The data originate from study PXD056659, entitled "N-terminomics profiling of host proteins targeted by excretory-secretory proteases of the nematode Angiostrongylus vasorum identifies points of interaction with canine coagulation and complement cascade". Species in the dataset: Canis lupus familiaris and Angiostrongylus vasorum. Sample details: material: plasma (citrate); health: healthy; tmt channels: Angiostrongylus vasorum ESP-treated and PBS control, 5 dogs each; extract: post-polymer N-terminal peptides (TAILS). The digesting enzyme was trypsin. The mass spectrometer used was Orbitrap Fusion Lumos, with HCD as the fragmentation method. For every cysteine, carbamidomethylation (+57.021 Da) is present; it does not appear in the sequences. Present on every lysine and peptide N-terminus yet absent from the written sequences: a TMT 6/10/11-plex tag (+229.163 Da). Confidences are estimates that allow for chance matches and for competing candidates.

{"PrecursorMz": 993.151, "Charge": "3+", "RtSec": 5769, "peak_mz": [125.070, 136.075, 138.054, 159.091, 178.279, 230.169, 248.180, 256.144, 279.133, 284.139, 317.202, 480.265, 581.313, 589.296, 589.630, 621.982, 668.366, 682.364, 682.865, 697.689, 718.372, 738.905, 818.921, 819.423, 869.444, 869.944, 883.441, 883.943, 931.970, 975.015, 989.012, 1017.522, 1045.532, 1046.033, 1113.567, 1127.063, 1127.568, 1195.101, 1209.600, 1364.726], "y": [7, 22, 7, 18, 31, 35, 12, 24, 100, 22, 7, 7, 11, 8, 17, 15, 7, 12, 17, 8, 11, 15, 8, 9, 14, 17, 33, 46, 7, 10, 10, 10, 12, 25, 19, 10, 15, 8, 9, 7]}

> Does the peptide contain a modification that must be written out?
No, none to report.

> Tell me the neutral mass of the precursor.
M = (m/z − 1.00728) × 3 = 2976.431 Da.

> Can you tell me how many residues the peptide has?
A total of 20 residues.

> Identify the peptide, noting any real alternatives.
SYTHCQKICEPLGGYYPWPY
Conf.: confident
Lower-ranked matches: none found

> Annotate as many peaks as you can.
136.08 is Imm-Y; 159.09 is Imm-W; 230.17 is whole tag; 279.13 is y2; 317.20 is b1; 480.27 is b2; 581.31 is b3; 682.36 is b7 2+; 682.87 is b7 2+ isotope; 718.37 is b4; 738.91 is b8 2+; 818.92 is b9 2+; 819.42 is b9 2+ isotope; 883.44 is b10 2+; 883.94 is b10 2+ isotope; 931.97 is b11 2+; 1045.53 is b14 2+; 1046.03 is b14 2+ isotope; 1127.06 is b15 2+; 1127.57 is b15 2+ isotope